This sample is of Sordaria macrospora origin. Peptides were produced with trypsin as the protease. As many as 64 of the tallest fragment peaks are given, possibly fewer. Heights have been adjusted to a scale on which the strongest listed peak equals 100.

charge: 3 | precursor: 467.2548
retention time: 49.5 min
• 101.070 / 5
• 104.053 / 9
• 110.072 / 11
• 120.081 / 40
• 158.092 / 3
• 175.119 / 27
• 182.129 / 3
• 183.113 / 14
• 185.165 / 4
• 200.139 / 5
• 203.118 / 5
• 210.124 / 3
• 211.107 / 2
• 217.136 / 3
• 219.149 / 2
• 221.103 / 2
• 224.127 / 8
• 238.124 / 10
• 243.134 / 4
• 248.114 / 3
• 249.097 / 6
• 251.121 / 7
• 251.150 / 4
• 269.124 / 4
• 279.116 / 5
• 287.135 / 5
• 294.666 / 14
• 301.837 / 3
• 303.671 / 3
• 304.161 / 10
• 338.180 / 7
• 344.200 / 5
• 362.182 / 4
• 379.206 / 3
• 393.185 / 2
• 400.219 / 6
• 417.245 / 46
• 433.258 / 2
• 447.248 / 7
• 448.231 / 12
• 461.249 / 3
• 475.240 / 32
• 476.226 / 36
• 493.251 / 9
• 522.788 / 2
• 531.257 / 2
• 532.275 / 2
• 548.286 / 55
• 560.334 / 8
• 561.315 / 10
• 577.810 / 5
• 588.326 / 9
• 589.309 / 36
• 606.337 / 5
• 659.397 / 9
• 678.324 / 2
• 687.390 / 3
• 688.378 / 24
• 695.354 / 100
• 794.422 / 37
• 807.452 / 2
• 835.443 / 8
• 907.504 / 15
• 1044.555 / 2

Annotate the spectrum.
y1+	175.119
y2+	304.161
y3+	417.245
y4+	548.286
y5+	695.354
y6+	794.422
y7+	907.504
y8+	1044.555
y8++	522.788
b4+	493.251
b5+	606.337
b5++	303.671
y1-NH3+	158.092
y2-NH3+	287.135
y3-NH3+	400.219
y4-NH3+	531.257
y5-NH3+	678.324
y9-H2O++	577.810
b2-H2O+	210.124
b2-NH3+	211.107
b3-H2O+	338.180
b4-H2O+	475.240
b4-NH3+	476.226
b4-H2O++	238.124
b5-H2O+	588.326
b5-NH3+	589.309
b5-H2O++	294.666
b6-H2O+	687.390
b6-NH3+	688.378
b6-H2O++	344.200
b7-NH3+	835.443
a1+	101.070
a2+	200.139
p-H2O+++	461.249
int(LE)	243.134
int(FM-CO)	251.121
int(HL)	251.150
int(FM)	279.116
int(QHL)	379.206
imm(M)	104.053
imm(H)	110.072
imm(F)	120.081

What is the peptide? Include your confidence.
QVQHLVFMLER, firm

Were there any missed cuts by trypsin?
There are none.